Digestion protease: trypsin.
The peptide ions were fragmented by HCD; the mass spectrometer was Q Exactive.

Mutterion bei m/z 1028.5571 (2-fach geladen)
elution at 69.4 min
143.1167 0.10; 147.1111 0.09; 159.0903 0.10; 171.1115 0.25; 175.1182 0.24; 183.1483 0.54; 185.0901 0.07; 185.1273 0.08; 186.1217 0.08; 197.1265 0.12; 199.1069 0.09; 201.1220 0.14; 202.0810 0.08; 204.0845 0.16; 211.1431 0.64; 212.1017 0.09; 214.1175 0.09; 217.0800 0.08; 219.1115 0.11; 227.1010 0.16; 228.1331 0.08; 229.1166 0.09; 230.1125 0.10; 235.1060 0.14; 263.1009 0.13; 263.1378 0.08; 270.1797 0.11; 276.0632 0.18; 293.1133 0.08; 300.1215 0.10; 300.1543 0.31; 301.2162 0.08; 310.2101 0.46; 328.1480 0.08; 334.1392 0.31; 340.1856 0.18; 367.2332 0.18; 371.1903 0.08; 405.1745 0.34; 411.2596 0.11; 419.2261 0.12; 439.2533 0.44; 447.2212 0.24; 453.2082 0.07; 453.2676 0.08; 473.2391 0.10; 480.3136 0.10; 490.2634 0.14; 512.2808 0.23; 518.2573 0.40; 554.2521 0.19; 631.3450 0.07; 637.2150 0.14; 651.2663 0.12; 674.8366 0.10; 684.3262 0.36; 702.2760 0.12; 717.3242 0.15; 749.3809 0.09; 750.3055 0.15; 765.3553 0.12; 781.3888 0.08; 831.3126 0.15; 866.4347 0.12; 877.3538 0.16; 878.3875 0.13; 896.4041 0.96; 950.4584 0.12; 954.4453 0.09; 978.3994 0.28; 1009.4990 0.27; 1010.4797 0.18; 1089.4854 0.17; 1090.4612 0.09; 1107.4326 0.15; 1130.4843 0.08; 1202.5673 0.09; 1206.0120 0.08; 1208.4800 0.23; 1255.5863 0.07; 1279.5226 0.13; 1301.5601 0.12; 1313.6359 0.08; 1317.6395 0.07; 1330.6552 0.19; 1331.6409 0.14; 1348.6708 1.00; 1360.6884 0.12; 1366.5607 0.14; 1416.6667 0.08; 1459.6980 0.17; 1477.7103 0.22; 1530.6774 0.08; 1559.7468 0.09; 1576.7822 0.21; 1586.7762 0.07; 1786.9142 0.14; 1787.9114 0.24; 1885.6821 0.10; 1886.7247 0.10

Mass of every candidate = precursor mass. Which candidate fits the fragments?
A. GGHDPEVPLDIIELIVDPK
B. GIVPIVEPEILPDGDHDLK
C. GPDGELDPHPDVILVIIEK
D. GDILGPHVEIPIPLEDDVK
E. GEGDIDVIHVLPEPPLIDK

B, GIVPIVEPEILPDGDHDLK. Matching b and y ions: 1 for A, 14 for B, 2 for C, 1 for D and 2 for E.

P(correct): 0.90
Labelled peaks:
147.1111  y_1
512.2808  y_4
684.3262  y_6
896.4041  y_8
1009.4990  y_9
1348.6708  y_12
674.8366  y_12++
1477.7103  y_13
1576.7822  y_14
1786.9142  y_16
171.1115  b_2
270.1797  b_3
367.2332  b_4
480.3136  b_5
878.3875  y_8-H2O
1330.6552  y_12-H2O
1331.6409  y_12-NH3
1459.6980  y_13-H2O
1559.7468  y_14-NH3
143.1167  a_2
310.2101  internal IVP
340.1856  internal PEI
439.2533  internal PIVE
453.2676  internal PEIL
637.2150  internal PDGDHD
1787.9114  y_16 M+1